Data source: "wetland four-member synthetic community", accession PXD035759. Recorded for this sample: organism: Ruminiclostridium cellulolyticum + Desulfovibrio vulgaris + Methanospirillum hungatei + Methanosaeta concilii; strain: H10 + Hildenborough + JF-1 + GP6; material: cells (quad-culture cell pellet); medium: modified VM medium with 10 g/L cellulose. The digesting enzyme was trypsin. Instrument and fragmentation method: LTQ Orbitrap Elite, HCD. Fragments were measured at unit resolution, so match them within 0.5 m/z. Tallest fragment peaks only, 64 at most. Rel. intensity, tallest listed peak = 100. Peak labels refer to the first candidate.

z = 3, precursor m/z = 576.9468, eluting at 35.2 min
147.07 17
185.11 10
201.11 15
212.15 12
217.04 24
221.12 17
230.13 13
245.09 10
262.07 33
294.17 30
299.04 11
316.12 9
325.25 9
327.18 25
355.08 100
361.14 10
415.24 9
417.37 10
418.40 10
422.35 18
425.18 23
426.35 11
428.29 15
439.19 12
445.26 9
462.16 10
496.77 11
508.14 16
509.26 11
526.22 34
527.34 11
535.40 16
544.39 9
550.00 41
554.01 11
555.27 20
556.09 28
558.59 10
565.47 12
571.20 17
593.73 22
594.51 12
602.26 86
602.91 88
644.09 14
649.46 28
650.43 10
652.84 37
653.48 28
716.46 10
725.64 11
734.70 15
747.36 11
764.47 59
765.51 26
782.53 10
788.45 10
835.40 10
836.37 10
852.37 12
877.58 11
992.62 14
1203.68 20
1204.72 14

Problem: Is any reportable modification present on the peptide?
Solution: Yes. Mods: oxidation on M1.

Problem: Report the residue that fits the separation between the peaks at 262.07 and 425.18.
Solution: Difference 163.11, in line with tyrosine (Y) (residue mass 163.06).

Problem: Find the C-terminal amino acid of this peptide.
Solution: Lysine, symbol K.

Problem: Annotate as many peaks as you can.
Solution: 602.26 is y10²⁺; 764.47 is y6; 652.84 is y11²⁺; 526.22 is b4; 262.07 is b2; 294.17 is y2; 649.46 is y5; 765.51 is y6+i; 425.18 is b3; 1203.68 is y10; 422.35 is y3; 571.20 is precursor-H2O³⁺; 147.07 is y1; 535.40 is y4; 734.70 is y12²⁺; 1204.72 is y10+i; 992.62 is y8; 439.19 is y7²⁺; 852.37 is b7; 554.01 is y9²⁺; 877.58 is y7; 527.34 is b4+i; 496.77 is y8²⁺; 245.09 is b2-NH3; 650.43 is y5+i; 325.25 is y5²⁺

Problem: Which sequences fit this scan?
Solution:
#1 M[Oxidation]NYTPNDLDNIKFK - confident, 99%

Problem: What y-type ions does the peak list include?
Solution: y1, y2, y3, y4, y5, y6, y7, y8, y9, y10, y11 and y12.

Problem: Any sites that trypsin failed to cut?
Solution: 1 missed: after K12.

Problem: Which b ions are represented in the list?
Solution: b2, b3, b4 and b7.